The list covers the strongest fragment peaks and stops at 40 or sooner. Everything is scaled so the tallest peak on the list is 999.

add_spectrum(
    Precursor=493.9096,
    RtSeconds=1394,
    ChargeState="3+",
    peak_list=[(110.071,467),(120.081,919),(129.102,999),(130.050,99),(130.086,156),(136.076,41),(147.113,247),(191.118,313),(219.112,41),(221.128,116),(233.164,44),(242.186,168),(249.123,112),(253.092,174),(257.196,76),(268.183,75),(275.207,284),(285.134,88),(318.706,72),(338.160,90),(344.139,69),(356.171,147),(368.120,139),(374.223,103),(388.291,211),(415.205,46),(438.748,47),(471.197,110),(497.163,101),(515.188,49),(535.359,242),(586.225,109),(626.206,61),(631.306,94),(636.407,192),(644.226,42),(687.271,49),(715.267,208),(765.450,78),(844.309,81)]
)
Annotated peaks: 147.11 y1, 275.21 y2, 388.29 y3, 535.36 y4, 268.18 y4(2+), 636.41 y5, 318.71 y5(2+), 765.45 y6, 631.31 y10(2+), 219.11 b2, 356.17 b3, 471.20 b4, 586.23 b5, 715.27 b6, 844.31 b7, 129.10 y1-H2O, 130.09 y1-NH3, 257.20 y2-H2O, 374.22 y6-H2O(2+), 438.75 y7-H2O(2+), 338.16 b3-H2O, 191.12 a2, 687.27 a6, 221.13 int TF-CO, 242.19 int LK, 249.12 int TF, 253.09 int HD, 285.13 int FH, 368.12 int HDN(+0.98), 497.16 int HDN(+0.98)E, 515.19 int FHDN(+0.98), 110.07 immonium H, 120.08 immonium F
Best hit: AFHDN(+0.98)EETFLKK - almost certain
PTMs: deamidation on N5
Precursor mass error: +1.9 ppm
Backbone bonds with an ion: 10 of 11
Organism: Homo sapiens
Observed mass: 1478.707 Da
Stretches of unproven order: A1-F2

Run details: The biological material was derived from Homo sapiens. Conditions of this sample: material: urine; clinical group: healthy; extract: protein fraction (ultrafiltration retentate, digested); fraction: fraction 7-9; method: LC-MS/MS, Q Exactive. The peptide ions were fragmented by HCD.